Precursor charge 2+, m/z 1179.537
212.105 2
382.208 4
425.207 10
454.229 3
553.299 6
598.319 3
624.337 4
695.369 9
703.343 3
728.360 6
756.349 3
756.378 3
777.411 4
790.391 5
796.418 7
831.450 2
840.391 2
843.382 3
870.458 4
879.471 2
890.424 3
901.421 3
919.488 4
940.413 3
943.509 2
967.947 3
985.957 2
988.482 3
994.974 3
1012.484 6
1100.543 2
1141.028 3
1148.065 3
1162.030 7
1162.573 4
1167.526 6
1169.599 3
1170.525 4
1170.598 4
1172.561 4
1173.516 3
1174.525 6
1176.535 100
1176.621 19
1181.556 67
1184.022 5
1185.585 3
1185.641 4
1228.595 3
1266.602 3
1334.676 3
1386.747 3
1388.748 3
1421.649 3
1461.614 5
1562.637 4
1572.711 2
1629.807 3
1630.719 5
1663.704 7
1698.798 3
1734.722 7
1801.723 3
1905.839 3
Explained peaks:
* 212.105 = b2
* 425.207 = y3
* 454.229 = b4
* 553.299 = b5
* 624.337 = b6
* 695.369 = b7
* 728.360 = y6
* 796.418 = b8
* 843.382 = y7
* 879.471 = b9-H2O
* 1012.484 = b10
* 1170.525 = precursor-H2O(2+)
* 1461.614 = y13
* 1562.637 = y14
* 1630.719 = b16
* 1663.704 = y15
* 1734.722 = y16
Putative peptide: NPEIVAATTDSTEDADGFVDYK (98%)
Matched intensity: 21%; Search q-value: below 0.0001; Precursor neutral mass: 2357.059 Da

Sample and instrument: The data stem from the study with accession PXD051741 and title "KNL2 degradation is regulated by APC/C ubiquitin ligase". Organism(s): Arabidopsis thaliana. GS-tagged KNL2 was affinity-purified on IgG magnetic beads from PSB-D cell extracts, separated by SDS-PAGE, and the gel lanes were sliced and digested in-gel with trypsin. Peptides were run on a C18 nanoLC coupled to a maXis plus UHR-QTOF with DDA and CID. The sample: extract: IgG bead affinity purification, in-gel tryptic digest. Enzyme: trypsin. MS used: maXis.